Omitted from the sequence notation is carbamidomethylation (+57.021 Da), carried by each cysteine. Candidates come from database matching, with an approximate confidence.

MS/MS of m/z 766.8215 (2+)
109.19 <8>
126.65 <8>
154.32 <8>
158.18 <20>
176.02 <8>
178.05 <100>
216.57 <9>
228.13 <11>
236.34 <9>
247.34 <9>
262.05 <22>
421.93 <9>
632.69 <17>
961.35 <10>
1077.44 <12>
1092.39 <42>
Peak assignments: 961.35 is y7 | 1092.39 is y8 +M | 228.13 is b2 +IN
Match: INNVMAMCEYCK - high, 90%
Modifications: only the fixed ones | Elemental formula: C62H101N17O20S4 | Theoretical neutral mass: 1531.6292 Da | Cleavages seen: 3 of 11 | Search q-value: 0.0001 | Protein: Zinc finger MYM-type protein 4 (ZMYM4, Q5VZL5) | Position in protein: 722-733 | Precursor neutral mass: 1531.628 Da | Stretches of unproven order: I1-N2, N3-V4, A6-K12

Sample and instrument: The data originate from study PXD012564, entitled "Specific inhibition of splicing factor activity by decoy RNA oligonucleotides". Species: Homo sapiens. Experimental condition: strain: HEK293; material: nuclear extract; extract: biotinylated RNA oligonucleotide pull-down. Proteins were cut into peptides with trypsin. What were the spectra measured on? Q Exactive. Fragments with a clear isotope pattern were recalculated as singly charged ions.